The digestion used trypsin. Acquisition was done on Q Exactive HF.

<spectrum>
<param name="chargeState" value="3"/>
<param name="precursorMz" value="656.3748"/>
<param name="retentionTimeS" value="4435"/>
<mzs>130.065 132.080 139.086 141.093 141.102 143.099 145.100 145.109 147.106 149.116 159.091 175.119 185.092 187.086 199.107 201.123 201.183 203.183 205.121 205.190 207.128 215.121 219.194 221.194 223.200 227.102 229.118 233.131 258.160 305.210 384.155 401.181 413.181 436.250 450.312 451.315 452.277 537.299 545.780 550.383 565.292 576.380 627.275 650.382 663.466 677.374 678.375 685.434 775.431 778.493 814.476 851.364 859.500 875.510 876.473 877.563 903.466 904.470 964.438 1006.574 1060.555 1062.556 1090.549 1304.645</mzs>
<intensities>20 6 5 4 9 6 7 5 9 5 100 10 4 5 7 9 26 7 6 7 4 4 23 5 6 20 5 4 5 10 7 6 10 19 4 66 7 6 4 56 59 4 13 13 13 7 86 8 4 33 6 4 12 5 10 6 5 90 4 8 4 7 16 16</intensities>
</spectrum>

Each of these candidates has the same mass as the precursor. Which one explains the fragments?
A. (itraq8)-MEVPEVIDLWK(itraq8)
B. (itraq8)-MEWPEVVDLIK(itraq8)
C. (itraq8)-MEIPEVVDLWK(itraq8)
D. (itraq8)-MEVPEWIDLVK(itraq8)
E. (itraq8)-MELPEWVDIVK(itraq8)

Choice E, (itraq8)-MELPEWVDIVK(itraq8). The number of matched b and y ions is 3 for A, 3 for B, 6 for C, 7 for D and 12 for E.

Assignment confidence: 0.99
Peaks accounted for: y1 451.315 | y2 550.383 | y3 663.466 | y4 778.493 | y5 877.563 | b1 436.250 | b2 565.292 | b3 678.375 | b4 775.431 | b5 904.470 | b6 1090.549 | b8 1304.645 | a2 537.299 | a5 876.473 | a6 1062.556 | internal-PE-CO 199.107 | internal-DI-CO 201.123 | internal-PE 227.102 | internal-DI 229.118 | internal-WVD 401.181 | internal-PEW 413.181 | internal-PEWVD 627.275 | Imm-W 159.091 | tag ion 305.210